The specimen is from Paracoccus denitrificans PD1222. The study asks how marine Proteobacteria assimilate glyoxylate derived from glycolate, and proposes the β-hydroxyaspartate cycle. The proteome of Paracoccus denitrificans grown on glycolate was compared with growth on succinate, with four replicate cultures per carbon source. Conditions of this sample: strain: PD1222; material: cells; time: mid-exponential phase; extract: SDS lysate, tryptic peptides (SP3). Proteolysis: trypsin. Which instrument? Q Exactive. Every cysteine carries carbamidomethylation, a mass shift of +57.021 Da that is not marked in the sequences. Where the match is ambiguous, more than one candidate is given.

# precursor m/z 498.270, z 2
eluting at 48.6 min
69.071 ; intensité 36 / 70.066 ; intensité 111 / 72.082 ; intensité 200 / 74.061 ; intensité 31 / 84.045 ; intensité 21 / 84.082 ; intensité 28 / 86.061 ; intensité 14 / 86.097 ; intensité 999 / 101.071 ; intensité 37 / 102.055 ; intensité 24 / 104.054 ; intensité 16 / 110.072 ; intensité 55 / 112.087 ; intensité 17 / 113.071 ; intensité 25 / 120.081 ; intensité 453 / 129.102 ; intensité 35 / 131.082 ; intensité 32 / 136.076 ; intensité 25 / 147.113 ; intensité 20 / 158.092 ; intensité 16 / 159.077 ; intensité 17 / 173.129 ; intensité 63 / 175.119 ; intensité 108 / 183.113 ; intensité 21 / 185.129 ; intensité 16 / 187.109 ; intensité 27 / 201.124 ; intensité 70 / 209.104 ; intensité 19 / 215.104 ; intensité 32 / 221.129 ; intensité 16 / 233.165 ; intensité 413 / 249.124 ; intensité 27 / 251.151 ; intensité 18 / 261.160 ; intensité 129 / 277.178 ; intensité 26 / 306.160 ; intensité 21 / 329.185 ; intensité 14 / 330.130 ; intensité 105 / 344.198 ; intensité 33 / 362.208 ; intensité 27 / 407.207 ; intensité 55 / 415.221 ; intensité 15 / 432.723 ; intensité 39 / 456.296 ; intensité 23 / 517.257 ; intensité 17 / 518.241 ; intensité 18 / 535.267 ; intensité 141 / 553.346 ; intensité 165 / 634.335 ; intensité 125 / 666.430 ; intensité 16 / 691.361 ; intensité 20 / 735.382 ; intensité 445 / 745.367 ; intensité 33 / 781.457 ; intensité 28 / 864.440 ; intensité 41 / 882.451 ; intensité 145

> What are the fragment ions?
* 175.119 = y1+
* 306.160 = y2+
* 407.207 = y3+
* 535.267 = y4+
* 634.335 = y5+
* 735.382 = y6+
* 882.451 = y7+
* 261.160 = b2+
* 362.208 = b3+
* 158.092 = y1-NH3+
* 517.257 = y4-H2O+
* 518.241 = y4-NH3+
* 864.440 = y7-H2O+
* 432.723 = y7-H2O++
* 344.198 = b3-H2O+
* 233.165 = a2+
* 173.129 = int TV-CO
* 183.113 = int TV-H2O
* 201.124 = int TV
* 221.129 = int FT-CO
* 249.124 = int FT
* 72.082 = V immonium
* 74.061 = T immonium
* 84.045 = Q-NH3 immonium
* 86.097 = L/I immonium
* 101.071 = Q immonium
* 104.054 = M immonium
* 112.087 = R-NH3 immonium
* 120.081 = F immonium

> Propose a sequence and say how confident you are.
IFTVQTMR
Posterior probability: 99%
Alternatives: none

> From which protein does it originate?
Asparagine synthetase domain-containing protein (Pden_3554, A1B7Y0), residues 233 to 240.

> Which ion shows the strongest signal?
mz=86.097; ion=L/I immonium; description=the immonium ion of leucine or isoleucine